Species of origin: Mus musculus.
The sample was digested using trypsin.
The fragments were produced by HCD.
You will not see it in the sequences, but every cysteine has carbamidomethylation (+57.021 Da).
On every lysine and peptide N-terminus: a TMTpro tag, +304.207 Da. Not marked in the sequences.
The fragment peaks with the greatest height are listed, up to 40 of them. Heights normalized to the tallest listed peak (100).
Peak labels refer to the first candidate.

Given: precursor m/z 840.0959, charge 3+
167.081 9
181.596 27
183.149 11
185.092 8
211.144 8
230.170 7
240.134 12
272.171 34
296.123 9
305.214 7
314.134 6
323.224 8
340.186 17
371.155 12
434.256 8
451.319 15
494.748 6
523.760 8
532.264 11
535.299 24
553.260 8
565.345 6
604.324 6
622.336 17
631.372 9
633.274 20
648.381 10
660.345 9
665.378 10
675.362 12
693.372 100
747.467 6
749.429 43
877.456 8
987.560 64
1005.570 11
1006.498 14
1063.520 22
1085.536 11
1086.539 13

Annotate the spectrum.
272.17 is y2, 633.27 is y5, 494.75 is y8 2+, 1085.54 is y9, 434.26 is b1, 535.30 is b2, 622.34 is b3, 693.37 is b4, 877.46 is b6, 1006.50 is b7, 1063.52 is b8, 648.38 is y6-H3PO4, 987.56 is y9-H3PO4, 604.32 is b3-H2O, 675.36 is b4-H2O, 665.38 is a4, 167.08 is int. PS-H2O, 183.15 is int. PL-CO, 185.09 is int. PS, 211.14 is int. PL, 296.12 is int. PSE-H2O, 314.13 is int. PSE, 340.19 is int. PLE, 371.16 is int. PSEG, 305.21 is whole tag, 1086.54 is y9 iso1

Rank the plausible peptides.
ETSAPSEGVTAVPLEIPPS(+79.97)PR
Assignment confidence: almost certain, 99%

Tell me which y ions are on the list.
y2, y5, y8 and y9.

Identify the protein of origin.
Nascent polypeptide-associated complex subunit alpha, muscle-specific form (Naca, P70670), residues 1333 to 1353.

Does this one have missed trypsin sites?
None were missed.